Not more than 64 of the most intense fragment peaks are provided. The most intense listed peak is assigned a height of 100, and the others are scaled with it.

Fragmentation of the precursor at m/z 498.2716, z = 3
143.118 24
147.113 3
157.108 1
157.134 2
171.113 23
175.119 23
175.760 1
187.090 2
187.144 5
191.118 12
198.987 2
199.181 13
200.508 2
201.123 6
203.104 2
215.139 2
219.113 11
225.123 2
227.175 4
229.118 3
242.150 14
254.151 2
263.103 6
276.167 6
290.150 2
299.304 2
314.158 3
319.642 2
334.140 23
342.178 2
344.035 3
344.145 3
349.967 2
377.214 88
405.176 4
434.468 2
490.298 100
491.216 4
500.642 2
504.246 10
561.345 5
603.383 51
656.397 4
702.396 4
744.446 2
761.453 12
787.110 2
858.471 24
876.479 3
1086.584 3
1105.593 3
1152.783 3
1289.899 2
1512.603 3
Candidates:
* VAAFDLDGTLITTR, probability 0.99
Explained intensity: 88%
Cleavages seen: 10 of 13
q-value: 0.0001
From protein: Bifunctional polynucleotide phosphatase/kinase (Pnkp, Q9JLV6)
Protein's organism: Mus musculus
Observed mass: 1491.793 Da
Residues the ladder does not order: V1-A2, F4-D5, G8-T9
Fragment assignments:
143.118 a2
157.108 y1-H2O
171.113 b2
175.119 y1
187.144 int TL-CO
191.118 int AF-CO
199.181 int LI-CO
201.123 int DL-CO
203.104 int TT
215.139 int TL
219.113 int AF
227.175 int LI
229.118 int DL
242.150 b3
263.103 int FD
276.167 y2
290.150 int AAF
334.140 int AFD
344.145 int DLD
377.214 y3
405.176 int AAFD
490.298 y4
491.216 int FDLD
504.246 b5
603.383 y5
761.453 y7
858.471 y8-H2O
876.479 y8
1086.584 y10-H2O

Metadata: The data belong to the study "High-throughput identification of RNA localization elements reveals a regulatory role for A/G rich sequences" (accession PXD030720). Sample origin: Mus musculus. The sample: material: RNA pull-down eluate from differentiated neuronal cell lysate; extract: desthiobiotinylated RNA affinity purification. Digestion: trypsin. Tandem mass spectra were obtained on Q Exactive HF. Note that fragments of known charge are reported as if singly charged.